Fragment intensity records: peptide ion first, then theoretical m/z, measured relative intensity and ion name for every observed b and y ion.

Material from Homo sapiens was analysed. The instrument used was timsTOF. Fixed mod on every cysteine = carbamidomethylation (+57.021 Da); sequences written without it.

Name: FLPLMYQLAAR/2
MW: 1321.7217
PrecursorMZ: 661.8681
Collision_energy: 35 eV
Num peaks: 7
317.193 682 y3
430.277 305 y4
558.336 414 y5
721.399 767 y6
852.440 146 y7
965.524 999 y8
1062.576 646 y9

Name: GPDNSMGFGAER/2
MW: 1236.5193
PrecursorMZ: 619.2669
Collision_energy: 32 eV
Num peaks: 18
270.108 168 b3
304.162 102 y2
375.199 122 y3
384.151 211 b4
432.220 313 y4
471.183 279 b5
579.289 355 y5
602.224 198 b6
636.310 999 y6
659.245 102 b7
767.350 531 y7
806.314 89 b8
854.383 500 y8
863.335 43 b9
934.372 326 b10
968.425 152 y9
1063.415 92 b11
1083.452 141 y10

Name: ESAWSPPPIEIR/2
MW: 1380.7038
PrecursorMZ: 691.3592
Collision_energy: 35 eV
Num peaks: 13
288.119 704 b3
288.203 774 y2
417.246 514 y3
474.198 283 b4
561.230 266 b5
627.382 566 y5
658.283 127 b6
724.435 531 y6
821.488 999 y7
908.520 664 y8
965.473 219 b9
1094.599 283 y9
1165.636 133 y10

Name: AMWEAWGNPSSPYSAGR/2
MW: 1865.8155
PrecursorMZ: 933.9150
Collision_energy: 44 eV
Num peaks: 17
518.207 999 b4
553.273 708 y5
589.244 708 b5
650.326 736 y6
737.358 663 y7
775.323 500 b6
824.390 527 y8
832.345 726 b7
921.442 808 y9
946.388 500 b8
1035.485 381 y10
1043.440 490 b9
1092.507 372 y11
1130.472 554 b10
1278.586 336 y12
1349.623 82 y13
1478.666 209 y14

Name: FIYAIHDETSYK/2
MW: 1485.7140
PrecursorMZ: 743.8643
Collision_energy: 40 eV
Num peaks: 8
424.223 836 b3
495.260 398 b4
498.256 265 y4
627.298 550 y5
742.325 235 y6
745.403 999 b6
879.384 550 y7
992.468 459 y8